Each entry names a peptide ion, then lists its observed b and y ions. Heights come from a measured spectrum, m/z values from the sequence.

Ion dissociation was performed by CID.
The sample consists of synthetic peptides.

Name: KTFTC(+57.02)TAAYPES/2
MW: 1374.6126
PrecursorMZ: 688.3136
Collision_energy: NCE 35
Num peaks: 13
332.145 46 y3
495.209 16 y4
566.246 3 y5
571.271 4 b10++
635.792 10 b11++
637.283 2 y6
638.297 2 b5
738.330 2 y7
739.344 2 b6
810.381 5 b7
881.419 22 b8
898.361 1 y8
1044.482 100 b9

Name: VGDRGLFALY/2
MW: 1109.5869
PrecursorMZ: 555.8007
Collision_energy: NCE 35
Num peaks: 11
182.081 15 y1
295.165 21 y2
366.202 4 y3
408.722 17 b8++
428.225 2 b4
465.264 100 b9++
513.271 7 y4
598.331 10 b6
745.399 15 b7
816.436 42 b8
929.520 37 b9

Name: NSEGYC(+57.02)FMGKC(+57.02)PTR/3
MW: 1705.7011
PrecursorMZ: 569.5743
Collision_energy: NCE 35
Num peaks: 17
202.082 9 b2
276.167 1 y2
331.125 7 b3
359.687 3 y6++
373.219 3 y3
388.146 2 b4
425.207 1 y7++
498.741 4 y8++
533.250 6 y4
551.210 10 b5
578.757 11 y9++
660.288 15 y10++
661.345 2 y5
667.752 2 b11++
688.799 100 y11++
753.320 83 y12++
796.836 13 y13++

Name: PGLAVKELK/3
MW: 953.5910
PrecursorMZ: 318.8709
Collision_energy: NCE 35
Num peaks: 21
130.602 15 y2++
147.113 14 y1
155.081 9 b2
195.123 10 y3++
259.171 9 y4++
260.197 59 y2
268.166 16 b3
283.687 3 b6++
308.705 4 y5++
339.203 100 b4
344.224 14 y6++
348.208 51 b7++
389.239 22 y3
400.766 16 y7++
404.750 17 b8++
429.276 93 y8++
438.271 35 b5
517.334 18 y4
566.366 5 b6
616.403 5 y5
687.440 3 y6